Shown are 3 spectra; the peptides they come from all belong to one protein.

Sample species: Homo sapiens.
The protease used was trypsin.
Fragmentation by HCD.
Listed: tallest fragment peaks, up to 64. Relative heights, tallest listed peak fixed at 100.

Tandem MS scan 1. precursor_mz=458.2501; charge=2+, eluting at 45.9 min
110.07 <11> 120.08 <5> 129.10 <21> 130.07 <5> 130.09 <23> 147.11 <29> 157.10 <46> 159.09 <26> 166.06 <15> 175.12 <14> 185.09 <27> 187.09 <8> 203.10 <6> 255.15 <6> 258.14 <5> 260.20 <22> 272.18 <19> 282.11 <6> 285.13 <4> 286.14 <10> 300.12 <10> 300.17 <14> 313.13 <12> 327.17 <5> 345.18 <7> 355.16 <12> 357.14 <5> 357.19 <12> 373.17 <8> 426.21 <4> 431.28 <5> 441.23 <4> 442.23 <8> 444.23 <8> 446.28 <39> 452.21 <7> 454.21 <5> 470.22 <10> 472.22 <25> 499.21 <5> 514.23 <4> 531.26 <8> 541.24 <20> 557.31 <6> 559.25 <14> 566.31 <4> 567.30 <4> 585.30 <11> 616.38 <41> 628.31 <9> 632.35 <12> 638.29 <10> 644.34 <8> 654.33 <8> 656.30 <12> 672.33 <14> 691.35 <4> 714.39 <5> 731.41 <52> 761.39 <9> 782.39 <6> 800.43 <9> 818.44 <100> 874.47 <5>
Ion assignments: y7 = 818.44 | y6 = 731.41 | a2 = 157.10 | y5 = 616.38 | y3 = 446.28 | y1 = 147.11 | b2 = 185.09 | immonium W = 159.09 | int. N(deam)GIW = 472.22 | y1-NH3 = 130.09 | y2 = 260.20 | y1-H2O = 129.10 | int. IW-CO = 272.18 | int. IW = 300.17 | int. GIW = 357.19 | b6 = 656.30 | b6-H2O = 638.29 | b5 = 470.22 | b3 = 300.12 | int. N(deam)GI = 286.14 | y7-H2O = 800.43 | a6 = 628.31 | a5 = 442.23 | int. SN(deam)GI = 373.17 | b5-H2O = 452.21 | b3-H2O = 282.11 | b4 = 357.14 | y6-NH3 = 714.39
Ranking: {"PSN(deam)GIWIK": 0.99}

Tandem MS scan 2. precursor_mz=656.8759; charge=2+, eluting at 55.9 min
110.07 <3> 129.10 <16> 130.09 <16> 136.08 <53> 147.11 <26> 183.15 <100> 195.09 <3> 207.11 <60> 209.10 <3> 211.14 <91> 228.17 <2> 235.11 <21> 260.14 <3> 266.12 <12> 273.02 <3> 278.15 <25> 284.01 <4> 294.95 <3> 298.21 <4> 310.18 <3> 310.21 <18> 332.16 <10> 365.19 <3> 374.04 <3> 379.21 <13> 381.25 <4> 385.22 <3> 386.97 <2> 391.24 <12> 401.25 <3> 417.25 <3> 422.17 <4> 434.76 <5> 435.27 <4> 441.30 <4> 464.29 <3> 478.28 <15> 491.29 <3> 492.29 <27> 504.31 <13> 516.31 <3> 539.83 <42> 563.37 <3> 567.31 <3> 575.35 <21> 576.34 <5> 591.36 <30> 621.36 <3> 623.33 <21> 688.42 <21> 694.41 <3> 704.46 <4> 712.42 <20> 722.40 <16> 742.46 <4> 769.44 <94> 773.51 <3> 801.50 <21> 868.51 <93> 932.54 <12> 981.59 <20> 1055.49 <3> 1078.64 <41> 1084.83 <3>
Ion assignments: int. PL-CO = 183.15 | y7 = 769.44 | y8 = 868.51 | int. PL = 211.14 | a2 = 207.11 | immonium Y = 136.08 | y10++ = 539.83 | y10 = 1078.64 | y1 = 147.11 | y2 = 278.15 | b2 = 235.11 | y5 = 575.35 | y6 = 712.42 | y9 = 981.59 | int. PLV = 310.21 | y1-H2O = 129.10 | y1-NH3 = 130.09 | int. GHAL = 379.21 | int. GHA = 266.12 | y3 = 391.24 | b3 = 332.16 | y8++ = 434.76 | int. ALL = 298.21 | int. HALL = 435.27 | int. HA = 209.10 | y11++ = 621.36 | int. VGHA = 365.19 | y7++ = 385.22 | immonium H = 110.07 | y2-H2O = 260.14 | y9++ = 491.29 | int. GH = 195.09
Ranking: {"AYPLVGHALLMK": 0.99}

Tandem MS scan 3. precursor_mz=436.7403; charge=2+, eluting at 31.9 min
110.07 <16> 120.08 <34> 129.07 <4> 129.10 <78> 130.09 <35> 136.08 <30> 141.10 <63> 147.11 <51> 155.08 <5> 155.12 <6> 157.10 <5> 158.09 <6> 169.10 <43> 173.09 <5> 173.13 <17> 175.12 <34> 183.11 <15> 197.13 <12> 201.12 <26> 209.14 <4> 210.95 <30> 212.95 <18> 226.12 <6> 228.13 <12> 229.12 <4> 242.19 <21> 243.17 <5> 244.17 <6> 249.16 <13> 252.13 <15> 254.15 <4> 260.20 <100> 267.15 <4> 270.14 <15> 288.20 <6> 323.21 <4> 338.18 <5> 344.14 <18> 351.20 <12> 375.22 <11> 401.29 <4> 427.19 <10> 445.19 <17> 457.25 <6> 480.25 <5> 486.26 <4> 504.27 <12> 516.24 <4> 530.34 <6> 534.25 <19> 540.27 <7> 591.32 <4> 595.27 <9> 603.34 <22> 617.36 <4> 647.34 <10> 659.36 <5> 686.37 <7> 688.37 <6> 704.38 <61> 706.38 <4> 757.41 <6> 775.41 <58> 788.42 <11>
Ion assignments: y2 = 260.20 | y1-H2O = 129.10 | a2 = 141.10 | y6 = 704.38 | y1 = 147.11 | b2 = 169.10 | y1-NH3 = 130.09 | int. TV = 201.12 | y5 = 603.34 | y2-H2O = 242.19 | int. VED = 344.14 | int. TVED = 445.19 | int. TV-CO = 173.13 | b3-H2O = 252.13 | int. TV-H2O = 183.11 | b3 = 270.14 | b4-H2O = 351.20 | y4 = 504.27 | y3 = 375.22 | b6-H2O = 595.27 | y6-H2O = 686.37 | y7-H2O = 757.41 | b5-H2O = 480.25 | y2-NH3 = 243.17 | int. AT-H2O = 155.08 | int. AT = 173.09 | int. VE = 229.12 | y4-H2O = 486.26
Ranking: {"PATVEDLK": 0.99}

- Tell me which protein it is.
  Cytochrome P450 4V2 (CYP4V2, Q6ZWL3).

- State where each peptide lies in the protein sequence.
  AYPLVGHALLMK (56-67), PATVEDLK (369-376), PSNGIWIK (509-516).

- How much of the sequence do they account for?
  covered=28; length=525 residues; coverage=5%